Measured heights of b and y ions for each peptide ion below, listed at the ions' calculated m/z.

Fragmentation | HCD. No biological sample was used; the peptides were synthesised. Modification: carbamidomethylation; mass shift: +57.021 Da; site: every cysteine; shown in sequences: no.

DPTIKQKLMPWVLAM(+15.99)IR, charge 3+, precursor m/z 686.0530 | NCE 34
175.119	100	y1
213.087	22	b2
288.203	18	y2
314.135	57	b3
427.219	8	b4
435.238	10	y3
462.779	14	b8(2+)
501.284	80	y8(2+)
506.276	40	y4
528.299	16	b9(2+)
566.804	8	y9(2+)
619.360	94	y5
623.346	7	y10(2+)
683.372	13	b6
718.428	74	y6
811.460	6	b14(2+)
811.467	6	b7
815.470	17	y13(2+)
904.507	27	y7
922.536	7	y15(2+)
1001.560	59	y8
1055.592	11	b9

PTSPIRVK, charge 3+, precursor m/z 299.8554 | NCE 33
147.113	10	y1
199.108	4	b2
201.645	1	y3(2+)
246.181	5	y2
258.187	1	y4(2+)
286.140	6	b3
306.713	72	y5(2+)
326.692	3	b6(2+)
383.193	1	b4
402.282	35	y3
496.277	1	b5
515.366	73	y4
612.419	100	y5
699.451	10	y6

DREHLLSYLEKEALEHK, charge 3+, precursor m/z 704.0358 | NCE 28
147.113	100	y1
284.172	75	y2
326.164	45	b5(2+)
382.706	33	b6(2+)
413.214	23	y3
426.222	52	b7(2+)
427.740	28	y7(2+)
507.754	45	b8(2+)
526.298	20	y4
538.237	20	b4
564.296	46	b9(2+)
597.336	35	y5
628.817	47	b10(2+)
630.335	16	y10(2+)
651.321	48	b5
673.851	21	y11(2+)
692.865	20	b11(2+)
726.378	66	y6
757.386	60	b12(2+)
764.405	39	b6
792.904	18	b13(2+)
849.446	26	b14(2+)
851.437	34	b7
854.473	45	y7
855.465	25	y14(2+)
913.968	94	b15(2+)
982.497	48	b16(2+)
983.516	57	y8
1014.500	39	b8
1096.600	16	y9
1127.584	19	b9
1256.627	17	b10
1259.663	15	y10

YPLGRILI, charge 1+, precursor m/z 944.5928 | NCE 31
261.123	23	b2
374.207	14	b3
431.229	12	b4
514.371	9	y4
571.393	10	y5
587.330	100	b5
700.414	26	b6
781.529	13	y7
813.498	54	b7

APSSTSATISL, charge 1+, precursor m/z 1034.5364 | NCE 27
169.097	7	b2
219.134	5	y2
256.129	8	b3
332.218	3	y3
343.161	14	b4
433.266	3	y4
444.209	24	b5
504.303	2	y5
531.241	46	b6
591.335	3	y6
602.278	64	b7
692.383	4	y7
703.326	92	b8
779.415	3	y8
816.410	100	b9
866.447	3	y9
903.442	35	b10
963.499	10	y10

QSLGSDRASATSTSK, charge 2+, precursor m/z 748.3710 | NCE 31
147.113	47	y1
216.098	18	b2
234.145	100	y2
329.182	17	b3
335.193	42	y3
422.225	44	y4
454.743	10	y9(2+)
487.239	8	b10(2+)
523.272	41	y5
594.309	9	y6
640.826	57	y13(2+)
675.318	15	b14(2+)
684.342	45	y14(2+)
752.378	13	y8
908.480	30	y9
973.470	32	b10
1074.517	35	b11
1161.549	14	b12
1167.560	45	y12
1262.597	38	b13
1280.644	17	y13
1349.629	37	b14

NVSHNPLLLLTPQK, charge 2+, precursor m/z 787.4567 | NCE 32
147.113	7	y1
214.119	12	b2
275.171	8	y2
301.151	3	b3
372.224	100	y3
381.698	1	b7(2+)
438.210	15	b4
473.272	29	y4
494.782	3	b9(2+)
511.834	1	y9(2+)
552.253	47	b5
568.856	1	y10(2+)
586.356	9	y5
601.848	1	b11(2+)
637.385	9	y11(2+)
649.305	3	b6
680.901	12	y12(2+)
699.440	11	y6
730.435	2	y13(2+)
762.389	10	b7
812.524	7	y7
875.473	18	b8
925.608	2	y8
988.557	18	b9
1022.661	53	y9
1101.641	10	b10
1136.704	20	y10
1202.689	8	b11
1273.763	5	y11
1360.795	7	y12
1427.801	1	b13

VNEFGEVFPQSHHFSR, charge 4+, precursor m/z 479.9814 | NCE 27
175.119	1	y1
214.119	3	b2
262.151	1	y2
273.643	1	y4(2+)
332.498	15	y8(3+)
342.172	1	y5(2+)
343.161	3	b3
381.521	5	y9(3+)
385.688	2	y6(2+)
409.219	3	y3
449.718	4	y7(2+)
490.230	2	b4
498.244	100	y8(2+)
525.588	1	y13(3+)
546.278	5	y4
547.251	2	b5
571.778	27	y9(2+)
621.312	6	y10(2+)
676.294	10	b6
683.337	3	y5
714.344	5	y12(2+)
770.369	9	y6
775.362	7	b7
787.879	4	y13(2+)
898.428	2	y7
995.481	2	y8